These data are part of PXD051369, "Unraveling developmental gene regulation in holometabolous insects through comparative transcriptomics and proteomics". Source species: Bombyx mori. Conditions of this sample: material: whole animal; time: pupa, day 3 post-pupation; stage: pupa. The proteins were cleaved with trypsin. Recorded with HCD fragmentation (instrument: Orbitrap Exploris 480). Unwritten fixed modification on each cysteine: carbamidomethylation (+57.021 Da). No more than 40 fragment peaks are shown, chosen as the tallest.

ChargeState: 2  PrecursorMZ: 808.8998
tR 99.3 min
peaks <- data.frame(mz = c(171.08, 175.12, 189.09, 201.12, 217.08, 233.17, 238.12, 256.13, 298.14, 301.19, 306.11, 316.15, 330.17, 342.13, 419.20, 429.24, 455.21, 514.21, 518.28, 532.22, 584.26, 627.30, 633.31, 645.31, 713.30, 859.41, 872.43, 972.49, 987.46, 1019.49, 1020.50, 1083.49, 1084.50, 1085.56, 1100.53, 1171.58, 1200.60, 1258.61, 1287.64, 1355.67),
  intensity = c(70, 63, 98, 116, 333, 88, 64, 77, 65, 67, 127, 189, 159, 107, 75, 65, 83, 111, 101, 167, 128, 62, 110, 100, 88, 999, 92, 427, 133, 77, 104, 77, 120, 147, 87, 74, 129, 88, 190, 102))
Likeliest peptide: TDLSDILPEDLEEK, probability 0.99
Mods: none; Molecular formula: C69H113N15O29; Share of listed intensity explained: 69%; Bond coverage: 8 of 13; Protein: Nucleolar protein 58 (101742458, A0A8R2AP36); Location: 221-234; Organism: Bombyx mori; Neutral mass: 1615.785 Da
Peak identities: 189.09 a2 | 201.12 internal LS | 217.08 b2 | 298.14 internal DLS-H2O | 316.15 internal DLS | 330.17 b3 | 342.13 internal PED | 429.24 internal LSDI | 455.21 internal LPED | 514.21 b5-H2O | 518.28 y4 | 532.22 b5 | 584.26 internal PEDLE | 627.30 b6-H2O | 633.31 y5 | 645.31 b6 | 713.30 internal PEDLEE | 859.41 y7 | 972.49 y8 | 1200.60 y10 | 1287.64 y11